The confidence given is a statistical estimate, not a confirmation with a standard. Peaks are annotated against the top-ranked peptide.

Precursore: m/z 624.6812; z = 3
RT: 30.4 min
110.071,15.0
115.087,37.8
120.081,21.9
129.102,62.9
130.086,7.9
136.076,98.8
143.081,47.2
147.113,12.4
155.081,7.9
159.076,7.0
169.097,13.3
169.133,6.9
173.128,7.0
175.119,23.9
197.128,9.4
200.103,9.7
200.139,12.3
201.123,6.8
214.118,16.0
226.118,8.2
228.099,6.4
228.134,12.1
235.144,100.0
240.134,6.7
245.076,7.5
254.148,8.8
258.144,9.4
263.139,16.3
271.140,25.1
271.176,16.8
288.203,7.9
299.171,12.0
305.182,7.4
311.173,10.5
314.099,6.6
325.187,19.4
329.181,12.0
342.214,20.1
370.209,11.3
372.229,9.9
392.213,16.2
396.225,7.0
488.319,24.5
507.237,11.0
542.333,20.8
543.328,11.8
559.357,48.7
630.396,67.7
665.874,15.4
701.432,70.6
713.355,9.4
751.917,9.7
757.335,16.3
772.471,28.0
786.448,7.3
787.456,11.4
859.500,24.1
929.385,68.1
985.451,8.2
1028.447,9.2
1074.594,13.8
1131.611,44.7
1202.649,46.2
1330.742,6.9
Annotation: {"115.087": "a2", "143.081": "b2", "159.076": "internal GT", "173.128": "internal VT-CO", "175.119": "y1", "200.103": "internal AAG", "200.139": "internal AK", "201.123": "internal VT", "214.118": "b3", "228.134": "internal AGV", "240.134": "internal GVT-H2O", "258.144": "internal GVT", "271.140": "b4", "271.176": "y2-NH3", "288.203": "y2", "299.171": "internal AAGV", "329.181": "internal AGVT", "342.214": "y7-H2O++", "370.209": "b5", "488.319": "y4", "542.333": "y5-NH3", "559.357": "y5", "630.396": "y6", "665.874": "y15++", "701.432": "y7", "751.917": "y17++", "772.471": "y8", "859.500": "y9", "1074.594": "y12", "1131.611": "y13", "1202.649": "y14", "1330.742": "y15"}
Likeliest peptide: AAAGVTAKAGGGTSAAAASLIR, 0.99
Mods: none; Monoisotopic mass: 1871.0225 Da; Error: -0.4 ppm

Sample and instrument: Precursors were fragmented using HCD. Material: synthetic peptides.